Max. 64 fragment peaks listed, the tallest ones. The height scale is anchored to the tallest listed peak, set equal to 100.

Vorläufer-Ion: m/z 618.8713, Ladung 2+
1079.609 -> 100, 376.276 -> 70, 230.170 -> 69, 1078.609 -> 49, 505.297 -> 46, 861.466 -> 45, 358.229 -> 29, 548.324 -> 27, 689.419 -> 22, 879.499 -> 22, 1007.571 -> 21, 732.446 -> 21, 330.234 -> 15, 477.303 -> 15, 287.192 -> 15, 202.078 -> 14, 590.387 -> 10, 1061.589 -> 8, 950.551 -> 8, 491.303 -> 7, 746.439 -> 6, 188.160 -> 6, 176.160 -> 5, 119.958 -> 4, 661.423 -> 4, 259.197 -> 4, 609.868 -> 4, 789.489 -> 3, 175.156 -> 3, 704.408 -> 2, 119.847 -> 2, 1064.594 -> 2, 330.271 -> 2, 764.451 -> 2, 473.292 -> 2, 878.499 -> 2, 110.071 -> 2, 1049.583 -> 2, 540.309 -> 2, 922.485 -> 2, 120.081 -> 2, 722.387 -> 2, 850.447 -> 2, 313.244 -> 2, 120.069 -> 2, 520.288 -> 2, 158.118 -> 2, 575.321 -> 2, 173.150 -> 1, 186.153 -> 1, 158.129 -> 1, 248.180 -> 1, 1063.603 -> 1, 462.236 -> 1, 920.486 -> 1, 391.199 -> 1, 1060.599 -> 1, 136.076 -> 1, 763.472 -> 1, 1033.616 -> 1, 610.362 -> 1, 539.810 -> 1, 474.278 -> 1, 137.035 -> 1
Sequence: [+229.1629]-GAFLAGDK[+229.1629] (80%); alternatively [+229.1629]-GAFIAGDK[+229.1629] (15%)
These differ only by I and L, which have the same mass.
Measured neutral mass: 1235.728 Da
Peak identities, assuming the first:
- y1, 376.276
- tag ion, 230.170
- b3, 505.297
- b7, 861.466
- b2, 358.229
- y3, 548.324
- b5, 689.419
- y5, 732.446
- a2, 330.234
- a3, 477.303
- b1, 287.192
- y7, 950.551
- y2, 491.303
- b6, 746.439
- a5, 661.423
- a1, 259.197
- precursor-H2O^2, 609.868
- y2-H2O, 473.292
- imm F, 120.081
- precursor-NH3^2, 610.362
- y2-NH3, 474.278

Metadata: The sample was prepared from Chryseobacterium sp. P567. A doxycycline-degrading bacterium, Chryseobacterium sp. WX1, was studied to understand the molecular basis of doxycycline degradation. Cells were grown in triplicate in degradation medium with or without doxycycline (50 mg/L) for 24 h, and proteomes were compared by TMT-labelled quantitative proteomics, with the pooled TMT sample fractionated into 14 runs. Recorded for this sample: strain: WX1; material: cells; time: 24 h; medium: doxycycline degradation medium. Enzymatic digestion was performed using trypsin. Precursors were fragmented using HCD; instrument: Orbitrap Exploris 480.